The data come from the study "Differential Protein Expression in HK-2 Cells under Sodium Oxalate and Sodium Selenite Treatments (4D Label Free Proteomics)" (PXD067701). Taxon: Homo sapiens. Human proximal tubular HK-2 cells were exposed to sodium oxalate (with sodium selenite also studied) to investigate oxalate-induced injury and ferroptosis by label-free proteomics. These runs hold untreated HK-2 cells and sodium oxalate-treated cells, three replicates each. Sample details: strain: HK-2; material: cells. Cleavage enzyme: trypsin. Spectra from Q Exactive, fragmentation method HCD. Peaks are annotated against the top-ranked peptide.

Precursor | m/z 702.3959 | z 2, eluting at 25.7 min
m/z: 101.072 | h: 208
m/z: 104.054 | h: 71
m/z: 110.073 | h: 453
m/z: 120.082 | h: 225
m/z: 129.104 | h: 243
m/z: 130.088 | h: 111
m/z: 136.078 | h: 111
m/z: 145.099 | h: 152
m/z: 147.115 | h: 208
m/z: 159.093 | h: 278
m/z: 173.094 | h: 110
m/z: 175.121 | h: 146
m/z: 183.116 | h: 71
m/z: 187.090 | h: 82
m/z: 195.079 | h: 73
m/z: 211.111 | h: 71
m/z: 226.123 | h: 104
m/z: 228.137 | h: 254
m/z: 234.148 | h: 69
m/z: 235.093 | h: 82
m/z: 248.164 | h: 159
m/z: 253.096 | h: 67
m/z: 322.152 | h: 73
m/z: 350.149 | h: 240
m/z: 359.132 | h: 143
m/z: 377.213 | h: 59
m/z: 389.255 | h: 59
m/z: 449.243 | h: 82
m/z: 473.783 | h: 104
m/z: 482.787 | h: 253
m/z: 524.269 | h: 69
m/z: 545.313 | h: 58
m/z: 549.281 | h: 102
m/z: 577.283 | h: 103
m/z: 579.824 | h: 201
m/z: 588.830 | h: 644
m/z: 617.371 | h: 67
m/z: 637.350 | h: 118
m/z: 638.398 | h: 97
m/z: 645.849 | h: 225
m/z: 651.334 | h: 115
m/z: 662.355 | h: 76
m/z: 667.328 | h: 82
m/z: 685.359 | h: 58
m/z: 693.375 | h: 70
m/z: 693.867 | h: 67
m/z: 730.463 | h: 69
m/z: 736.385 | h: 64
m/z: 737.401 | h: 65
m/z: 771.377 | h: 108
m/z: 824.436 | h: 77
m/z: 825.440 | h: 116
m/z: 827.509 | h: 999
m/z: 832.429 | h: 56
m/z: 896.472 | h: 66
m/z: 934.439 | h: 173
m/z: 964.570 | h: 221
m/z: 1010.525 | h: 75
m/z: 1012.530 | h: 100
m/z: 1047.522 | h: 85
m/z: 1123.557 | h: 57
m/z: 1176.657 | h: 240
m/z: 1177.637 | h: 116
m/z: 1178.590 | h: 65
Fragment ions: [(827.509, "y7"), (588.830, "y10^2+"), (110.073, "imm(H)"), (228.137, "b2"), (482.787, "y8^2+"), (1176.657, "y10"), (350.149, "internal-PDH"), (645.849, "y11^2+"), (964.570, "y8"), (579.824, "y10-18^2+"), (175.121, "y1"), (473.783, "y8-18^2+"), (577.283, "b5"), (211.111, "b2-17"), (730.463, "y6"), (253.096, "internal-DH"), (617.371, "y5"), (389.255, "y3")]
Peptide matches:
1) INPDHPIVETLR (0.99)
Modified residues: none
Formula: C62H102N18O19
Calculated mass: 1402.7569 Da
Mass error: +14.5 ppm
Explained intensity: 48%
Cleavages seen: 8 of 11
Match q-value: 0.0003
Species: Homo sapiens
Measured neutral mass: 1402.777 Da
Order taken from the database: P3-D4, V8-E9, T10-L11